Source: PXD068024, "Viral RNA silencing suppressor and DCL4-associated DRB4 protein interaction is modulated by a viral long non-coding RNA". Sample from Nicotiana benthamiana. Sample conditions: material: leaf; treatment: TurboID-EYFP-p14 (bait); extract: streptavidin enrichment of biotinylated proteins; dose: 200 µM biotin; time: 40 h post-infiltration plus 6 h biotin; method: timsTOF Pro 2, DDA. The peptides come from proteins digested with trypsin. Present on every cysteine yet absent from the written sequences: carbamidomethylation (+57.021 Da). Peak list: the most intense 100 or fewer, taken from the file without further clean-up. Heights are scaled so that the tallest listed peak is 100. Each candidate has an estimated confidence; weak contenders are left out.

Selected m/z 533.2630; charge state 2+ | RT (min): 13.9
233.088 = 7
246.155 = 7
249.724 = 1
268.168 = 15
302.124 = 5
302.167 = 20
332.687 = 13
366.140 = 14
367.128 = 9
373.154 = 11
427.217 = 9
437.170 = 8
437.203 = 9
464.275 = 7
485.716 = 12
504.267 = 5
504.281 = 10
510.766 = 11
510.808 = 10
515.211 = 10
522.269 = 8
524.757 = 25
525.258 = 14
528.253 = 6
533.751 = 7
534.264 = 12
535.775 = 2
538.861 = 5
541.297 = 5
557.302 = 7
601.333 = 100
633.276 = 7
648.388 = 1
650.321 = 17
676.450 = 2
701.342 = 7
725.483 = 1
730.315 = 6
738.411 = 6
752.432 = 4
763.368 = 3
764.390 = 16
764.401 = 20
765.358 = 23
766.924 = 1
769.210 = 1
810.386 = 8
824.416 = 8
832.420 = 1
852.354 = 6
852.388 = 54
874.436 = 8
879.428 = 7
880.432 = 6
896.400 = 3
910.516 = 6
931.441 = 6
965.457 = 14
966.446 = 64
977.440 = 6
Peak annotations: 504.281 y4, 601.333 y5, 764.390 y6, 879.428 y7, 966.446 y8, 524.757 parent-17^2, 525.258 parent-17^2 iso1, 880.432 y7 iso1
First choice: VSDYPTLDR
Match confidence: 0.99
Modified residues: none; Molecular formula: C46H72N12O17; Calculated monoisotopic mass: 1064.5138 Da; Matched intensity: 35%; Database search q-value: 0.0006; Observed mass: 1064.511 Da; Stretches of unproven order: T6-R9